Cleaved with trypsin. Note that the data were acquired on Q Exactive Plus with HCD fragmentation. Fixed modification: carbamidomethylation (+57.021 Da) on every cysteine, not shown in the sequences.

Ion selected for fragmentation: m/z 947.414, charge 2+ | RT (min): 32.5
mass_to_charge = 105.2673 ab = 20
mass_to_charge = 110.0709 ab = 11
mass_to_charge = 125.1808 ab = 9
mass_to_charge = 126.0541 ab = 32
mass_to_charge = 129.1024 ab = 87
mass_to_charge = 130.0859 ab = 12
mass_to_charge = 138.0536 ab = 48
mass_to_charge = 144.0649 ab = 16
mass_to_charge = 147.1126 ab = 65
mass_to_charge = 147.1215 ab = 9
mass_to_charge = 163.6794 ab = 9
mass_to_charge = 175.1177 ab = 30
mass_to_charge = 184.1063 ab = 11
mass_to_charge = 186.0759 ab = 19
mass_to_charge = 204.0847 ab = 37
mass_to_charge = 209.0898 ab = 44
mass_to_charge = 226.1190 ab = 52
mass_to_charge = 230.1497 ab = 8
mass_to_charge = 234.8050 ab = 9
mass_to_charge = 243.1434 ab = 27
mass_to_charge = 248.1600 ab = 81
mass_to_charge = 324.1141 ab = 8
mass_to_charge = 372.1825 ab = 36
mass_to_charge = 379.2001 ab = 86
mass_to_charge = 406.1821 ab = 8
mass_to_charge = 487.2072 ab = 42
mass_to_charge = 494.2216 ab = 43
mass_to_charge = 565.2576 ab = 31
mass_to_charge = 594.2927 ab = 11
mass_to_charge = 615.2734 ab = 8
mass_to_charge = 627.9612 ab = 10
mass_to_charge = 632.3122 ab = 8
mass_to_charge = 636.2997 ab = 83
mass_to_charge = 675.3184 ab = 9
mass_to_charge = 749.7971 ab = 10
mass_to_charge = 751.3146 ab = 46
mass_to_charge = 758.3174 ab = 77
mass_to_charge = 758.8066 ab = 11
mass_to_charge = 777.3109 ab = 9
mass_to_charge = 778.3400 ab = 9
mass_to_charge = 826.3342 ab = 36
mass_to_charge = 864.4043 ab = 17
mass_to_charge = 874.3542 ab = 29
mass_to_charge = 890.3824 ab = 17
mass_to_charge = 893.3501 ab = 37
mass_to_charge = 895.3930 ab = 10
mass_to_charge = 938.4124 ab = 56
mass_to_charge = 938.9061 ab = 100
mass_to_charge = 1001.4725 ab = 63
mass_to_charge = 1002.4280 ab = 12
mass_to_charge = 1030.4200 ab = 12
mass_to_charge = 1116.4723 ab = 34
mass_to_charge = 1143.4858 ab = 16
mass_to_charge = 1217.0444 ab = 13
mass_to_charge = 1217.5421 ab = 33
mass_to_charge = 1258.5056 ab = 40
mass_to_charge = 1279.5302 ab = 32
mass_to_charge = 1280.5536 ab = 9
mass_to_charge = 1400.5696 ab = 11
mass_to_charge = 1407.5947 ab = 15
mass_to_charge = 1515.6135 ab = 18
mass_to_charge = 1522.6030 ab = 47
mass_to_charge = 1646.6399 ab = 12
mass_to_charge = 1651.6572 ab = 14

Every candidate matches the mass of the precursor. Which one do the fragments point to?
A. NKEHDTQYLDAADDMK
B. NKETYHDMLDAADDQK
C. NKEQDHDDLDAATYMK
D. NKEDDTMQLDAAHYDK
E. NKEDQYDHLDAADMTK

NKEDQYDHLDAADMTK, option E.

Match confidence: 0.99
Interpreted peaks: 110.0709: imm H, 130.0859: y1-NH3+, 147.1126: y1+, 226.1190: b2-NH3+, 230.1497: y2-H2O+, 243.1434: b2+, 248.1600: y2+, 372.1825: b3+, 379.2001: y3+, 487.2072: b4+, 494.2216: y4+, 565.2576: y5+, 615.2734: b5+, 636.2997: y6+, 749.7971: b13-NH3++, 751.3146: y7+, 758.3174: b13++, 778.3400: b6+, 826.3342: y14++, 864.4043: y8+, 874.3542: b15++, 890.3824: y15++, 893.3501: b7+, 938.4124: precursor-H2O++, 938.9061: precursor-NH3++, 1001.4725: y9+, 1030.4200: b8+, 1116.4723: y10+, 1143.4858: b9+, 1258.5056: b10+, 1279.5302: y11+, 1400.5696: b12+, 1407.5947: y12+, 1515.6135: b13+, 1522.6030: y13+, 1646.6399: b14+, 1651.6572: y14+